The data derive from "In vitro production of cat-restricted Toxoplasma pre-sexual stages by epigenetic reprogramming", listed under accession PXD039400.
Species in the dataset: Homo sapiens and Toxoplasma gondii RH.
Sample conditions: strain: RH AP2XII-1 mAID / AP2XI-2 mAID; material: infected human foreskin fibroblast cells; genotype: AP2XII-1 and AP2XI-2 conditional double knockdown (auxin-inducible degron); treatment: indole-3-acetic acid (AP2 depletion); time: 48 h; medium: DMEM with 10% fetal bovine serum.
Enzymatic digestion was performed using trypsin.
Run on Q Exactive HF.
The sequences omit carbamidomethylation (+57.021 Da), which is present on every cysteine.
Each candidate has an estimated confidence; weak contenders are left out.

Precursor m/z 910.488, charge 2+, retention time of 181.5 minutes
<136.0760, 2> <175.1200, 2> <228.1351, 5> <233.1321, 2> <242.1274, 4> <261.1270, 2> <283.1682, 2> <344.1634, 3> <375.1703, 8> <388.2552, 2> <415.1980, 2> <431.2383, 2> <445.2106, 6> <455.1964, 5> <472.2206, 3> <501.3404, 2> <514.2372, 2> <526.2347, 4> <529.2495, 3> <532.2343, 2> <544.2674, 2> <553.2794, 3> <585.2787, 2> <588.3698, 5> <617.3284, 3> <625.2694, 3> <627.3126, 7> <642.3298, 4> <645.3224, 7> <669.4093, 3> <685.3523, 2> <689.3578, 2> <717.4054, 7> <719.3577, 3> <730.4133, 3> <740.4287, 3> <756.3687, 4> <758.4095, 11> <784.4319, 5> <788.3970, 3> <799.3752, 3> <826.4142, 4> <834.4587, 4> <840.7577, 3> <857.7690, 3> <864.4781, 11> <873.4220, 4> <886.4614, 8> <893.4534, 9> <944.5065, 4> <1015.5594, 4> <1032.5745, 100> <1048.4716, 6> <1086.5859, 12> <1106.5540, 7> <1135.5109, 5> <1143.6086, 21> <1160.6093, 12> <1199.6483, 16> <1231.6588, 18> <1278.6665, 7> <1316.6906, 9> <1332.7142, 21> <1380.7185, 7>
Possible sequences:
  VQM[Oxidation]LTAQPAFESLLQK, 0.99
PTMs: oxidation on M3
Molecular formula: C81H134N20O25S
Calculated mass: 1818.9550 Da
Bond coverage: 10 of 15
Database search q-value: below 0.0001
Residues whose order the peaks leave open: V1-Q2, A6-Q7, P8-A9, L14-K16
Fragment assignments: 388.2552 y3 | 501.3404 y4 | 588.3698 y5 | 717.4054 y6 | 864.4781 y7 | 1032.5745 y9 | 1231.6588 y11 | 1332.7142 y12 | 228.1351 b2 | 375.1703 b3 | 788.3970 b7 | 1015.5594 y9-NH3 | 1143.6086 y10-NH3 | 642.3298 b6-H2O | 233.1321 internal-M[Oxidation]L-CO | 261.1270 internal-M[Oxidation]L | 445.2106 internal-PAFE | 645.3224 internal-PAFESL